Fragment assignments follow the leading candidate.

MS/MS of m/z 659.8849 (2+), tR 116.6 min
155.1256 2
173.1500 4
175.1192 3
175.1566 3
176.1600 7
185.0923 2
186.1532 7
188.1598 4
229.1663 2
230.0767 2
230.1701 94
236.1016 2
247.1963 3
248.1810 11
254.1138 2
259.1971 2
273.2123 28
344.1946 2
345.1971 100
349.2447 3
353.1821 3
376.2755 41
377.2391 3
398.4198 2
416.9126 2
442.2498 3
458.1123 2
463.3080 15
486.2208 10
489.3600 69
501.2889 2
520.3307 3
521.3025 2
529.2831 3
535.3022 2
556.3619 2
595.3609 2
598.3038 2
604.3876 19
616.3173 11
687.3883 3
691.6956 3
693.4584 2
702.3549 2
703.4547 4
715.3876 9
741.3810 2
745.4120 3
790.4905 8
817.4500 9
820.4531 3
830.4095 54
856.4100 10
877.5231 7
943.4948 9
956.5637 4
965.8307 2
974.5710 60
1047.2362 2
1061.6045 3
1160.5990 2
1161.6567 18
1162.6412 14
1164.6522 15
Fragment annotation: 376.2755 -> y(1) +K(tmt); 489.3600 -> y(2) +I; 604.3876 -> y(3) +D; 703.4547 -> y(4) +V; 790.4905 -> y(5) +S; 877.5231 -> y(6) +S; 974.5710 -> y(7) +P; 345.1971 -> b(1) +(tmt)-D; 442.2498 -> b(2) +P; 529.2831 -> b(3) +S; 616.3173 -> b(4) +S; 715.3876 -> b(5) +V; 830.4095 -> b(6) +D; 943.4948 -> b(7) +I; 956.5637 -> y(7)-H2O; 598.3038 -> b(4)-H2O; 501.2889 -> a(3); 687.3883 -> a(5); 185.0923 -> internal PS; 486.2208 -> internal PSSVD; 230.1701 -> cleaved tag
Ranked matches:
1. (tmt)-DPSSVDIK(tmt) (0.99)
Molecular formula: C52[13C]8H101N11[15N]2O19
Precursor error: +0.5 ppm
Backbone bonds with an ion: 7 of 7
From protein: Tyrosine-protein phosphatase non-receptor type 1 (PTPN1, P18031)
Residues: 240-247
Taxon: Homo sapiens
Order not fixed by the main ion series: none

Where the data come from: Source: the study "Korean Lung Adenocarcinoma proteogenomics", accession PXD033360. The sample comes from Homo sapiens. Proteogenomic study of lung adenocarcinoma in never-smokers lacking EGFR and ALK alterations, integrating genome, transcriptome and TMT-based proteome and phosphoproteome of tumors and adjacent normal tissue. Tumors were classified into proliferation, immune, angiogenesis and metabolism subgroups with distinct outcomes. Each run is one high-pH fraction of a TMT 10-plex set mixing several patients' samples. Sample details: material: lung tissue; clinical group: never-smoker lung adenocarcinoma without EGFR or ALK alteration; extract: tryptic peptides, high-pH reversed-phase fraction, global proteome; fraction: 7. For digestion, trypsin was used. Acquired on Q Exactive with HCD.